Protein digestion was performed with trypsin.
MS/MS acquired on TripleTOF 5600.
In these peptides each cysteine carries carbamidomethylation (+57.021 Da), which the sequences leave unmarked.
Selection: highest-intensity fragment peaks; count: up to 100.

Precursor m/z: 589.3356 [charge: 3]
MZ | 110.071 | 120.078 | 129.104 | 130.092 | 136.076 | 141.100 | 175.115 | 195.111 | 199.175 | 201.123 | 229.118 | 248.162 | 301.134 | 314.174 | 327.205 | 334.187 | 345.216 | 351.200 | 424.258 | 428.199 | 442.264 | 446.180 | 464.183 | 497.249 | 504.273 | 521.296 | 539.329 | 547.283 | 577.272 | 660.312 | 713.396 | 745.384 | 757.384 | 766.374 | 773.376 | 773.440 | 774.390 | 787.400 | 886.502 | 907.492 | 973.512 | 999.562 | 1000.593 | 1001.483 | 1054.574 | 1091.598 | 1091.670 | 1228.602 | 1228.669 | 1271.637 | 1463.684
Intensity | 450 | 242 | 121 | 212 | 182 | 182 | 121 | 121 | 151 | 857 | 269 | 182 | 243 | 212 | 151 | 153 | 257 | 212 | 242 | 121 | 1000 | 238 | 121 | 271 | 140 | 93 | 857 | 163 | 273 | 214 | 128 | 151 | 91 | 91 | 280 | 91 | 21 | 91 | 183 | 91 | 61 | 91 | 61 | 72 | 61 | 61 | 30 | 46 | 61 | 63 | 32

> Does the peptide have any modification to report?
No.

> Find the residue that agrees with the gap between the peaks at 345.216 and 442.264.
gap=97.048; residue=proline (P); residue mass=97.053

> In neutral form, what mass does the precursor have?
1764.985 Da, found by subtracting 1.00728 from the m/z and multiplying the difference by 3.

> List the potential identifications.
{"DIIPVHYYLIPPPTK": 0.99}

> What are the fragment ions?
110.071 is immonium H, 129.104 is y1-H2O, 136.076 is immonium Y, 195.111 is PP internal, 201.123 is a2, 229.118 is b2, 248.162 is y2, 327.205 is y3-H2O, 334.187 is PVH internal, 345.216 is y3, 424.258 is y4-H2O, 442.264 is y4, 497.249 is PVHY internal, 539.329 is y5, 660.312 is PVHYY internal, 1091.598 is y9, 1228.669 is y10

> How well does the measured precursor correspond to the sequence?
We calculate m/z 589.3344, so the error is +2.0 ppm.

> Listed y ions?
y2, y3, y4, y5, y9 and y10.